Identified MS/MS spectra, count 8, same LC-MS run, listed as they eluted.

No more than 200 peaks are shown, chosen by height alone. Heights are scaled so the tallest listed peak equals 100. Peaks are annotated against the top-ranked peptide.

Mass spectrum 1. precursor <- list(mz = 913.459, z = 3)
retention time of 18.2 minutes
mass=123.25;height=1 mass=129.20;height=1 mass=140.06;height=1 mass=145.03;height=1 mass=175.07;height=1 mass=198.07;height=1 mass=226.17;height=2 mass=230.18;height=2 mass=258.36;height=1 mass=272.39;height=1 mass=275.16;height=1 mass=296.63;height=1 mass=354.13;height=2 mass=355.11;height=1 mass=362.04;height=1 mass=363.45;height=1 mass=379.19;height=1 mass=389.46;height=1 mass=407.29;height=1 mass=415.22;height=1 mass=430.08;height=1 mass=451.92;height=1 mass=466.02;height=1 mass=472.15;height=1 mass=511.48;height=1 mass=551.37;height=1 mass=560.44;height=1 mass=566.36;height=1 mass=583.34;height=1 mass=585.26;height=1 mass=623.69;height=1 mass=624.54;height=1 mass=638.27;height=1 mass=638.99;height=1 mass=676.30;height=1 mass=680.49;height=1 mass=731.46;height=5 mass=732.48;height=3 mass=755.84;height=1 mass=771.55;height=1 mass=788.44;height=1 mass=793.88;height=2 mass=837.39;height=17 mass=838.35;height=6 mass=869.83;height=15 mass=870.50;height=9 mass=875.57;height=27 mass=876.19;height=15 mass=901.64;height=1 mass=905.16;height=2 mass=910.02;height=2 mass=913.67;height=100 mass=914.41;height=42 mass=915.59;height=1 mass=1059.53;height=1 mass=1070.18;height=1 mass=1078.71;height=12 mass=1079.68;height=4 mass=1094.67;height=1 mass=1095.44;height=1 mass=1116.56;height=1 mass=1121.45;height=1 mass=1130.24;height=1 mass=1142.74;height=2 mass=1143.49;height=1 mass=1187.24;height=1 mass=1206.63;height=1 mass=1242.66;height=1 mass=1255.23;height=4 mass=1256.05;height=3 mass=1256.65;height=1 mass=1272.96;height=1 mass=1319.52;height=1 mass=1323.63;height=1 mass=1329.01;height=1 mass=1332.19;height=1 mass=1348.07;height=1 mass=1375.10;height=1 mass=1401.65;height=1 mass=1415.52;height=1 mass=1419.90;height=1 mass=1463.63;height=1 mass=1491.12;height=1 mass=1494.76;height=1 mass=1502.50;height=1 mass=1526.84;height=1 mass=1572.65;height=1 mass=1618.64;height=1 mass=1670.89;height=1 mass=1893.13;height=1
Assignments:
b2	230.18
b5	583.34
b6	680.49
y23^3	837.39
y16^2	901.64
y20^2	1078.71
y21^2	1142.74
y23^2	1255.23
Peptide: TKPQQPAGEPATQEQPTPESRHPAR - 90%
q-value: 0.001 | Observed mass: 2737.355 Da

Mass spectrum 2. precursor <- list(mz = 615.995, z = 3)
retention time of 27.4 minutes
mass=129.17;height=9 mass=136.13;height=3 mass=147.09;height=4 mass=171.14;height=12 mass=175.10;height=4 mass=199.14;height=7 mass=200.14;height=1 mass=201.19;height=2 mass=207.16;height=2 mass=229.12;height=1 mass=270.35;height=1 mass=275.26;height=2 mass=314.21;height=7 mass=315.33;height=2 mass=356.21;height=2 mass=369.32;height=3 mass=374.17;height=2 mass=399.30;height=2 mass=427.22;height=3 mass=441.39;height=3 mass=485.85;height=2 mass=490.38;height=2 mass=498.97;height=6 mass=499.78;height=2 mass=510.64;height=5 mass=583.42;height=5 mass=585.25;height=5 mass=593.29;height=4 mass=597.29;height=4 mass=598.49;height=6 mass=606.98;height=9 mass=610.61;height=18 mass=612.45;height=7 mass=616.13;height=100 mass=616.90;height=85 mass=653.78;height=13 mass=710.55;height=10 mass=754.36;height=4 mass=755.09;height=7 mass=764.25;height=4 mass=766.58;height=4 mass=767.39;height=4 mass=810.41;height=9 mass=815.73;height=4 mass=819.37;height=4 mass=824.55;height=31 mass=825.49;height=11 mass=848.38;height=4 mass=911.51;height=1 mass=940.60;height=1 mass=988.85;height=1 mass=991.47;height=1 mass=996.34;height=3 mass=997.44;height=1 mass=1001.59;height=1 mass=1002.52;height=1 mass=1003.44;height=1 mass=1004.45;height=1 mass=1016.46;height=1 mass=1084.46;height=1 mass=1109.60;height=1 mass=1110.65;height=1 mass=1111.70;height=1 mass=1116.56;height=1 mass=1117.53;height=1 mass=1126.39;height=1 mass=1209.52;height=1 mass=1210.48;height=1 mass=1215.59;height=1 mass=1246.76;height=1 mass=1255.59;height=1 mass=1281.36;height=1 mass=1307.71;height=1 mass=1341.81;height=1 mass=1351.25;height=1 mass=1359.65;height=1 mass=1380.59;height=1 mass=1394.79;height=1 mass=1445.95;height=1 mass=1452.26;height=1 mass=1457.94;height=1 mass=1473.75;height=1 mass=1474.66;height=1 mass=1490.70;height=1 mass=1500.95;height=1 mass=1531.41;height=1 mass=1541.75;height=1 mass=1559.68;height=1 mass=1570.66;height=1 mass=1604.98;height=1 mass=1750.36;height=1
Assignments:
a2	171.14
y1	175.10
b2	199.14
b3	314.21
y7^2	369.32
y3	399.30
b4	427.22
b8^2	441.39
b6-H2O	593.29
y12^2	653.78
y13^2	710.55
y14^2	767.39
y15^2	824.55
b10	1109.60
b10 iso1	1110.65
Peptide: VVDLLANRNNPSGPSHR - 99%
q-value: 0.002 | Observed mass: 1844.963 Da

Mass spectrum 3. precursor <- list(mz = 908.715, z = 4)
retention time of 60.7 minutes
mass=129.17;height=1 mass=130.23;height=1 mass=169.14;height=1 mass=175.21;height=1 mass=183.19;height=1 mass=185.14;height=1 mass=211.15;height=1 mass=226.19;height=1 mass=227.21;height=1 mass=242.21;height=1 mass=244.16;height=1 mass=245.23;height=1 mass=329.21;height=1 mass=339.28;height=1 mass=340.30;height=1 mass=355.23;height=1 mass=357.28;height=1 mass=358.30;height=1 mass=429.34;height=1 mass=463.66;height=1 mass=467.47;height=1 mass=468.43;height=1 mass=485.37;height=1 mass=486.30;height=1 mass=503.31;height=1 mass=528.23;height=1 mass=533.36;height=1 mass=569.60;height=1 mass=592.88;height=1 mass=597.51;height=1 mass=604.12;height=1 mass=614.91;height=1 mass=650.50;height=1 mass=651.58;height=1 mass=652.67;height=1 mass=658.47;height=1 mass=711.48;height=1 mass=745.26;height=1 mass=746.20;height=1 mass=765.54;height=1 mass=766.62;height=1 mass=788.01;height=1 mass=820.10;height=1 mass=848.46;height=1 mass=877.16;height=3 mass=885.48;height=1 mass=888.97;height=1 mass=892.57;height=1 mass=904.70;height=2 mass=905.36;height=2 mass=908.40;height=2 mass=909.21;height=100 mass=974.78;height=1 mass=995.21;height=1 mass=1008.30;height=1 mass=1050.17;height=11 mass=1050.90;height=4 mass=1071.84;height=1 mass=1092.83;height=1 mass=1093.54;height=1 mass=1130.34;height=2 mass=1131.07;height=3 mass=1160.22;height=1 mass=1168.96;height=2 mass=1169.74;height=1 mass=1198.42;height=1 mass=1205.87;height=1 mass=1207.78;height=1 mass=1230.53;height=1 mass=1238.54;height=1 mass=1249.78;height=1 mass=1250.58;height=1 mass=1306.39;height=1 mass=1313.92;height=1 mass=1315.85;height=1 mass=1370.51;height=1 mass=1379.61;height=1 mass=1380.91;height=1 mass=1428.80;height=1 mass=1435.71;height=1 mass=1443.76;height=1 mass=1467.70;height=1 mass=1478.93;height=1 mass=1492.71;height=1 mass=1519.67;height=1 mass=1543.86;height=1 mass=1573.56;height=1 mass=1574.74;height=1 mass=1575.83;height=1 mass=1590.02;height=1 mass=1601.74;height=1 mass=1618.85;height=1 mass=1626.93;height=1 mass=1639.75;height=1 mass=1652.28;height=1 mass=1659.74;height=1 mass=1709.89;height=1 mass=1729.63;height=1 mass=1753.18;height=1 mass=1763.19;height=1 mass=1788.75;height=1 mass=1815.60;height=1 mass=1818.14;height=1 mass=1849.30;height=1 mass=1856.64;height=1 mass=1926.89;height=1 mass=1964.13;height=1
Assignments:
b2-H2O	226.19
b2	244.16
b3	357.28
b3 iso1	358.30
b4	485.37
b4 iso1	486.30
y5	650.50
y5 iso1	651.58
y6	765.54
b23^3	885.48
precursor-H2O^4	904.70
b26^3	995.21
y27^3	1050.17
y28^3	1092.83
y29^3	1130.34
Peptide: KDIKPEYQYMPRPGLRPAPNSVDVDDFINTR - 90%
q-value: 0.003 | Observed mass: 3630.831 Da

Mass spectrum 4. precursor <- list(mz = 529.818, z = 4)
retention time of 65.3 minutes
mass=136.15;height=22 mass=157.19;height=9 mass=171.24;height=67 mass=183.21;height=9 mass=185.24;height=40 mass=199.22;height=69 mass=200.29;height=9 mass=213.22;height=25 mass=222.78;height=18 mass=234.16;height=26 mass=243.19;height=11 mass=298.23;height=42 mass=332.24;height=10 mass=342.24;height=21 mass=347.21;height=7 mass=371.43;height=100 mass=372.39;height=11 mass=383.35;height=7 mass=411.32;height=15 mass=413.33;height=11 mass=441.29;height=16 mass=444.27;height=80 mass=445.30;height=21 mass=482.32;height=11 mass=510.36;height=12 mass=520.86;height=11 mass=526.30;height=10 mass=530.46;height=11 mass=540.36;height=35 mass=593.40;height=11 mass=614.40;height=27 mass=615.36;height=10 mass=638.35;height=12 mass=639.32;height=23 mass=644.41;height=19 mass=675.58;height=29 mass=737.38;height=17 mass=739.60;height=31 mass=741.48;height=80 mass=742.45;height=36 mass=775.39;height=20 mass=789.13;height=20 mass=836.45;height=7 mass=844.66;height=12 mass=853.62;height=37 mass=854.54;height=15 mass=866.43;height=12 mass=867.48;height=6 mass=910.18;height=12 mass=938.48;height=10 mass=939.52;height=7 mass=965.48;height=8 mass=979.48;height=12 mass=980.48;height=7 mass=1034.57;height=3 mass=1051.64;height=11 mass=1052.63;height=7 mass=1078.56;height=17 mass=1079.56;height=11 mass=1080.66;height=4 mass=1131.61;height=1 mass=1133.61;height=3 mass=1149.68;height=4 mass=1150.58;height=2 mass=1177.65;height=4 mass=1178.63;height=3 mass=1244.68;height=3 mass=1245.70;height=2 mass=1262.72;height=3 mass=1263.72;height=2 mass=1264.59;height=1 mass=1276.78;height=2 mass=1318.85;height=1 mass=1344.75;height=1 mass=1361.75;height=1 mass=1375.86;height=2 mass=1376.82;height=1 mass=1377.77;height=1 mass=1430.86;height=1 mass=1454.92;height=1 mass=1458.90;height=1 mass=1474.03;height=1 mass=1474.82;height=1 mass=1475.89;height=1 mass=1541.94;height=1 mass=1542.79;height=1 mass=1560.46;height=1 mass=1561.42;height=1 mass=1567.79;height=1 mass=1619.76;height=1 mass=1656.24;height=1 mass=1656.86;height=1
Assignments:
a2	171.24
b2	199.22
y4^2	222.78
y2	234.16
b3	298.23
y3	347.21
y7^2	371.43
a4	383.35
b4	411.32
y4	444.27
y4 iso1	445.30
b9^2	526.30
b5	540.36
b6 or b11^2	639.32
y6	644.41
y12^2	675.58
b13^2	737.38
y13^2	739.60
y7	741.48
y7 iso1	742.45
y14^2	789.13
y15-H2O^2	844.66
y15^2	853.62
y16^2	910.18
b9-NH3	1034.57
b9	1051.64
b9 iso1	1052.63
b11	1276.78
b12	1375.86
b12 iso1	1376.82
Peptide: VVVLEVQQRPQVPSIPISK - 99%
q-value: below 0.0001 | Observed mass: 2115.243 Da

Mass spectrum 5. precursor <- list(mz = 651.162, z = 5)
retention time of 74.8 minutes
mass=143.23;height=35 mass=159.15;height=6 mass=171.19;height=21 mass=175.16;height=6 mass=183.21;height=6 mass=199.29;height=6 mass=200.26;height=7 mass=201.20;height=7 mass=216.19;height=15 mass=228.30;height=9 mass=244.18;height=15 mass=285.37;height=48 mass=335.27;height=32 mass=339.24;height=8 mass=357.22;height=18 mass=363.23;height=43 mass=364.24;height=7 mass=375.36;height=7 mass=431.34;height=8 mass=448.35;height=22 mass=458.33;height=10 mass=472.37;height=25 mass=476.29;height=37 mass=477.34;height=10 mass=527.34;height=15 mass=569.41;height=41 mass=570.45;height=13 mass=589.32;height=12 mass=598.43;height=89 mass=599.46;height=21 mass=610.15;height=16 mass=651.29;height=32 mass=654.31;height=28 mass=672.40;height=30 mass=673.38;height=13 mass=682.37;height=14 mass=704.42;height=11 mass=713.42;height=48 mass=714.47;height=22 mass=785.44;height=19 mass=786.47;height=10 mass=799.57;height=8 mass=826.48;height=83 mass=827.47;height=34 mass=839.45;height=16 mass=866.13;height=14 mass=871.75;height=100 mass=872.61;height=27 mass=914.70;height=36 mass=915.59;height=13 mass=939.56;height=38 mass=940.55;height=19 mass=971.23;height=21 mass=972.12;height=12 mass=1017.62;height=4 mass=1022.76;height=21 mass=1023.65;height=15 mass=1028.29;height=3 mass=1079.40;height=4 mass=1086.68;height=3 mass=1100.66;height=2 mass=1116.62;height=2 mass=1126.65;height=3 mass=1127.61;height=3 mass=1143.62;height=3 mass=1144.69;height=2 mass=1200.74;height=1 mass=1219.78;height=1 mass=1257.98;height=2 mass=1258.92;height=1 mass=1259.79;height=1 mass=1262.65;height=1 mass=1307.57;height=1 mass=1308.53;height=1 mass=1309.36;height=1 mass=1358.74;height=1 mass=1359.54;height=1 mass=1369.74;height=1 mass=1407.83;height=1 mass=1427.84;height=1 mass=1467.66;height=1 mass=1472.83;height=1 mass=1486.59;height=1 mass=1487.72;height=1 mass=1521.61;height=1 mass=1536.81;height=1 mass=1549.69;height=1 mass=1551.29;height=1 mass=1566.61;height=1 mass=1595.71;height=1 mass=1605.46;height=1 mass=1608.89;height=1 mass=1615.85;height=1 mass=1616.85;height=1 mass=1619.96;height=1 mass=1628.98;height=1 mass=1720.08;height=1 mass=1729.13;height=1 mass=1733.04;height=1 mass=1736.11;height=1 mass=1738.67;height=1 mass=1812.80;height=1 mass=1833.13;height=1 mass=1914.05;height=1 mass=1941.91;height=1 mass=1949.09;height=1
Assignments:
a2	143.23
b2	171.19
y1	175.16
y5^2	285.37
y3-H2O	357.22
y3	375.36
y4	472.37
b5	527.34
y5	569.41
y5 iso1	570.45
y6-H2O	654.31
y6	672.40
y6 iso1	673.38
y7	785.44
y7 iso1	786.47
y22^3	839.45
y10	1126.65
Peptide: AVENLIPPVQHSLLDQKDKELVICPPVTR - 90%
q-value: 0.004 | Observed mass: 3250.774 Da

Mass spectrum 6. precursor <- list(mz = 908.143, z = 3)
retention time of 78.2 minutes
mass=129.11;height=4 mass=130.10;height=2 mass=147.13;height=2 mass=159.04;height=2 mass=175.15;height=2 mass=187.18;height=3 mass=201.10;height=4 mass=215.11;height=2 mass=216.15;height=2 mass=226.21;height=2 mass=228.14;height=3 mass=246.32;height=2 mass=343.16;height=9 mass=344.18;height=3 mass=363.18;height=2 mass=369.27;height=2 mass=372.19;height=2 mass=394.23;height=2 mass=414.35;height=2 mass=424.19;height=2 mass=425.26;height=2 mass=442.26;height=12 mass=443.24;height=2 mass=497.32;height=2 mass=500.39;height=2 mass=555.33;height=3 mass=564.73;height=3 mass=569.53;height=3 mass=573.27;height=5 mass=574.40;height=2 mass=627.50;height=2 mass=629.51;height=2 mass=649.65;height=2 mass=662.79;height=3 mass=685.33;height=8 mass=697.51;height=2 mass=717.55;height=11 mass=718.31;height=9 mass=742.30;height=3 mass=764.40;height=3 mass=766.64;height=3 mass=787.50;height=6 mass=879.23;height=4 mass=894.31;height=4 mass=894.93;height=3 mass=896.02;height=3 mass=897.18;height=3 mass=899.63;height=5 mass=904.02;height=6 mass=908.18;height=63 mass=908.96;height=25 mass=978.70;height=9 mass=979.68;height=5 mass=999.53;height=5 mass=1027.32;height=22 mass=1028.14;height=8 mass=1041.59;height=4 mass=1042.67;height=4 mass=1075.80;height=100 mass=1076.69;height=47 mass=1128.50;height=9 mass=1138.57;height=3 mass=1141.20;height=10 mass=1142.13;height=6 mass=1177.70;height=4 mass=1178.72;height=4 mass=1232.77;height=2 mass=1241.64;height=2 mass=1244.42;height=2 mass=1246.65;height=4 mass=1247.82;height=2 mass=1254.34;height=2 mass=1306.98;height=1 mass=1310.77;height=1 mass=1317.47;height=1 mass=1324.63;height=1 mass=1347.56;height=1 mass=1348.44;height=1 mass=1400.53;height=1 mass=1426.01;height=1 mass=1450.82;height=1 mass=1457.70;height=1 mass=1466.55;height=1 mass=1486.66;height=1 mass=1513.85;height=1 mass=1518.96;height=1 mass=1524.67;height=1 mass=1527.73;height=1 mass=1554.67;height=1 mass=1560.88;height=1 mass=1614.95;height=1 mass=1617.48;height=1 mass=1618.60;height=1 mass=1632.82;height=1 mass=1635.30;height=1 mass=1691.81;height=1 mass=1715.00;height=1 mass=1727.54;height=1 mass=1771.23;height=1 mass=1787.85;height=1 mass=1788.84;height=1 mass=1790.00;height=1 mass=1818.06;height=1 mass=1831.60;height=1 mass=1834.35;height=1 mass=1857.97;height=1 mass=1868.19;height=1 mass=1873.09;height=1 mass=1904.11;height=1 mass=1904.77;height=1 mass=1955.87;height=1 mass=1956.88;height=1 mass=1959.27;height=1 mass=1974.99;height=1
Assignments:
W immonium	159.04
a2	187.18
b2	215.11
b3	343.16
y3	369.27
b4-H2O	424.19
b4	442.26
b4 iso1	443.24
b5-H2O	555.33
b5	573.27
b5 iso1	574.40
y21^3	685.33
y22^3	717.55
b15^2	742.30
b17^2	879.23
y18^2	894.31
y20^2	978.70
y21^2	1027.32
y22^2	1075.80
y23^2	1141.20
b24^2	1177.70
Peptide: TLQVMPPPAPGPLLASWHGGTGTSPPR - 90%
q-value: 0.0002 | Observed mass: 2721.407 Da

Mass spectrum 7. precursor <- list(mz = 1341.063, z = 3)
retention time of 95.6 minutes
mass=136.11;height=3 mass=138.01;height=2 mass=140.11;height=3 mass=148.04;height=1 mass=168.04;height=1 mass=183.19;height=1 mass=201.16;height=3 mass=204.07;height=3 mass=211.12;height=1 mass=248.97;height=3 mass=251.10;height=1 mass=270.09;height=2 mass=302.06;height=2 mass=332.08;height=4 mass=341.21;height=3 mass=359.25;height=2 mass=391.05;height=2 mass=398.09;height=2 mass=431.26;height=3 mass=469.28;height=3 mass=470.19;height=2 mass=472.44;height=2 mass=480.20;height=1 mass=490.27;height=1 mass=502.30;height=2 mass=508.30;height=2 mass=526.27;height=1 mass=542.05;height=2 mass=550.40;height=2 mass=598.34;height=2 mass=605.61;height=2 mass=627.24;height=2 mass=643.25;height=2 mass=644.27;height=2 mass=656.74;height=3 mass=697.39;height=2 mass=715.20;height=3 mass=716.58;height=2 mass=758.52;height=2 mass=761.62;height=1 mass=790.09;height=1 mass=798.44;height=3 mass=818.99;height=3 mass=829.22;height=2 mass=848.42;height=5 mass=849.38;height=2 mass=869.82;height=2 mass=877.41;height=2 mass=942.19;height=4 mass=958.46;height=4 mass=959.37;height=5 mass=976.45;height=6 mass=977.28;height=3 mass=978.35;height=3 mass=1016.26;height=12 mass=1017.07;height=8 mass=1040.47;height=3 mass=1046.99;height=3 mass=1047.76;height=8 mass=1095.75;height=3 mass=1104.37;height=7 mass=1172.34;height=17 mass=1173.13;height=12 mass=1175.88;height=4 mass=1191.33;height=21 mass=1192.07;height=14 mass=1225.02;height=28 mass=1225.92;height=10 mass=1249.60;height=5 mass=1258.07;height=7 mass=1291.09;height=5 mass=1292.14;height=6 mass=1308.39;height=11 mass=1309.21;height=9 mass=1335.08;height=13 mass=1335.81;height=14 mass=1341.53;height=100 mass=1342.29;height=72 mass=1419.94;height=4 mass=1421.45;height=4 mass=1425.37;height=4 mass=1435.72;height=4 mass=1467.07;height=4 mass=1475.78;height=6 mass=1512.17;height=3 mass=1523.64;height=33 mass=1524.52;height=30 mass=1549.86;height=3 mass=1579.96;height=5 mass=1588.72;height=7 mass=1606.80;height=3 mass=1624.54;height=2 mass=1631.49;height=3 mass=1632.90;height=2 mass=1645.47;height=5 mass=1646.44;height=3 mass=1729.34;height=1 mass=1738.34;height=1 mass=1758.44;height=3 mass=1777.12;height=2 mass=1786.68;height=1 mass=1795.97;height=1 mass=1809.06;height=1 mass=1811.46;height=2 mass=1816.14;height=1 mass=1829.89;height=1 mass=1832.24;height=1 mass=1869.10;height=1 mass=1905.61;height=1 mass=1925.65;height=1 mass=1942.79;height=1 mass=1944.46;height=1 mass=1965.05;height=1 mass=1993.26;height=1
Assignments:
Y immonium	136.11
b2	251.10
b3-H2O	332.08
y3-H2O	341.21
y3	359.25
y4	472.44
a5	480.20
b5-H2O	490.27
b5	508.30
y9^2	542.05
y11^2	656.74
b9	848.42
b9 iso1	849.38
y17^2	942.19
b10-H2O	958.46
b10-NH3	959.37
b10	976.45
b10 iso1	977.28
y28^3	1016.26
y19^2	1046.99
y20^2	1104.37
y33^3	1172.34
y34^3	1191.33
y35^3	1225.02
y36^3	1258.07
y23^2	1291.09
precursor-H2O^3	1335.08
y28^2	1523.64
b16	1588.72
b32^2	1632.90
y34-H2O^2	1777.12
y16	1795.97
b35^2	1832.24
Peptide: YSVTGPGADQPPTGIFIINPISGQLSVTKPLDRELIAR - 90%
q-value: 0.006 | Observed mass: 4020.167 Da

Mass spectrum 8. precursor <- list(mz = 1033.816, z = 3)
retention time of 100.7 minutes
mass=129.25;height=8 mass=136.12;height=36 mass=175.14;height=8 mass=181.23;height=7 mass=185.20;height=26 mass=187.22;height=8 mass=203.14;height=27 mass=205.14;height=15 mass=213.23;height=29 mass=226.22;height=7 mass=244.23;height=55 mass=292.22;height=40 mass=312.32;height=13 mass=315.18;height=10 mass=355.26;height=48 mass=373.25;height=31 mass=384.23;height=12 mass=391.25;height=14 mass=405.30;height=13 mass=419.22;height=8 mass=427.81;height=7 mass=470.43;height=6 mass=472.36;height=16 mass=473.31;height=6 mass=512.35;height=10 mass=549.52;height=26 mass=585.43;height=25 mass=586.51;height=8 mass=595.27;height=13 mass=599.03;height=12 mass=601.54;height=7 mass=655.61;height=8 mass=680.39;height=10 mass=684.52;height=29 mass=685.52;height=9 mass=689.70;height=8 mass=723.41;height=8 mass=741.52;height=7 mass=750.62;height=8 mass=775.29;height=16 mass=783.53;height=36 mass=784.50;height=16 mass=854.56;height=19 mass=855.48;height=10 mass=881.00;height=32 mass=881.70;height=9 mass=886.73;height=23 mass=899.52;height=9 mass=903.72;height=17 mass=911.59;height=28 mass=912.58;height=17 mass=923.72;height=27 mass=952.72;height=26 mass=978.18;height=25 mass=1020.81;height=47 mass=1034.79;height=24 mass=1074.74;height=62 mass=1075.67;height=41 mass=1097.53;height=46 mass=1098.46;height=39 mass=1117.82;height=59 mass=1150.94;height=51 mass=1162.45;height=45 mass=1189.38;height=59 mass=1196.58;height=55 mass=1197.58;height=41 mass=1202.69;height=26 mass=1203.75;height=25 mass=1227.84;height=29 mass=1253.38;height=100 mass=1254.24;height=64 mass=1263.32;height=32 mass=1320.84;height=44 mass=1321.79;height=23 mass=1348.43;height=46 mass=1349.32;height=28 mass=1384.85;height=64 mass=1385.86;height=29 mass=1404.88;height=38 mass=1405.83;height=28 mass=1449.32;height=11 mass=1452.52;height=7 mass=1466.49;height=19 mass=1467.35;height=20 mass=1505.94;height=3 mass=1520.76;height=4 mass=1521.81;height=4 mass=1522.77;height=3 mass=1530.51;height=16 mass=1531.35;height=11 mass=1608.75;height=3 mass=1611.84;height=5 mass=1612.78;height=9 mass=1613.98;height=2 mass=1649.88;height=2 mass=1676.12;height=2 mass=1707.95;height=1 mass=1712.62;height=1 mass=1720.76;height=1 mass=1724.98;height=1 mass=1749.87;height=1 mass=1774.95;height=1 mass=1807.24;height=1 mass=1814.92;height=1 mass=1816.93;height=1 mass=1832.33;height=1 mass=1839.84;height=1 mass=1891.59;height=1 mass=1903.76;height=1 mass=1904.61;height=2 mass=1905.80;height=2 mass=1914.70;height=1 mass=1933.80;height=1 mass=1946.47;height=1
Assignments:
Y immonium	136.12
y2-H2O	187.22
y2	205.14
y3	292.22
a3	391.25
y4	405.30
b3	419.22
b7^2	427.81
b9^2	549.52
y6	595.27
b10^2	599.03
b5	680.39
y7	723.41
b6	783.53
b6 iso1	784.50
b7 or b15^2	854.56
b23^3	899.52
y17^2	952.72
b9	1097.53
b9 iso1	1098.46
b20^2	1189.38
b10	1196.58
b10 iso1	1197.58
b21^2	1253.38
b23^2	1348.43
b24^2	1404.88
b26^2	1505.94
y13	1520.76
b15	1707.95
Peptide: RVYNFCAQDVPSAQQWVDRIQSCLSDA - 99%
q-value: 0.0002 | Observed mass: 3098.426 Da

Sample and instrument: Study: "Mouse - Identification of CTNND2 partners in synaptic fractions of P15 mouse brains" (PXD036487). Sampled organism(s): Mus musculus. Experimental condition: strain: Swiss; material: brain synaptic membrane fraction; time: postnatal day 15. Peptides were produced with trypsin as the protease. Fragmentation: HCD; instrument: Orbitrap Fusion. MS2 resolution: low (0.5 m/z tolerance).